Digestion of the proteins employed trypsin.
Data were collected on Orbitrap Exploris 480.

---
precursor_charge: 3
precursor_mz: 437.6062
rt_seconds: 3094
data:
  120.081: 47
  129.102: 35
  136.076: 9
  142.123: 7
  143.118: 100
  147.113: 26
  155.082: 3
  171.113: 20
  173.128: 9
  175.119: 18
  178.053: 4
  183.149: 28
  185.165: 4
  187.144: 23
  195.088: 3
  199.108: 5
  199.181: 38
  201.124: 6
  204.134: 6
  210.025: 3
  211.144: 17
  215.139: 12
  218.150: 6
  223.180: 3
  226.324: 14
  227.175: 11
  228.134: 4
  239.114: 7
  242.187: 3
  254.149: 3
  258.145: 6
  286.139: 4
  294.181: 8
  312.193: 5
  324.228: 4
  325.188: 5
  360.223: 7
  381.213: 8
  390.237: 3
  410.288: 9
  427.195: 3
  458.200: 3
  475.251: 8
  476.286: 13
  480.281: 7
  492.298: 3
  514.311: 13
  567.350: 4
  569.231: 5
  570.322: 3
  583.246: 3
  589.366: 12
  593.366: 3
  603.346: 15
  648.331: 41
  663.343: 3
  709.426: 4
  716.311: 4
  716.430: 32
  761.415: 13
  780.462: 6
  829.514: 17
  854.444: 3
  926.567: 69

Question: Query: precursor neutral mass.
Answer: A neutral mass of 1309.797 Da follows from (m/z − 1.00728) × 3.

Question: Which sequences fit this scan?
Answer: GLITPIIKDAAAK, 99%

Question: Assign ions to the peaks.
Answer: y(1) +K (147.113), y(2) +A (218.150), y(4) +AA (360.223), y(5) +D (475.251), y(6) +K (603.346), y(7) +I (716.430), y(8) +I (829.514), y(9) +P (926.567), y(10)++ +T (514.311), b(2) +GL (171.113), y(1)-H2O (129.102), y(2)-NH3 (201.124), a(2) (143.118), int(ITP) (312.193), int(PII) (324.228), int(PIIKD) (567.350)
Looks chimeric with: THSDQFLVSFK, charge 3, m/z 436.89; its peaks: b(2) (239.114), y(2) (294.181), y(3) (381.213), y(4) (480.281), b(5) (569.231), y(5) (593.366)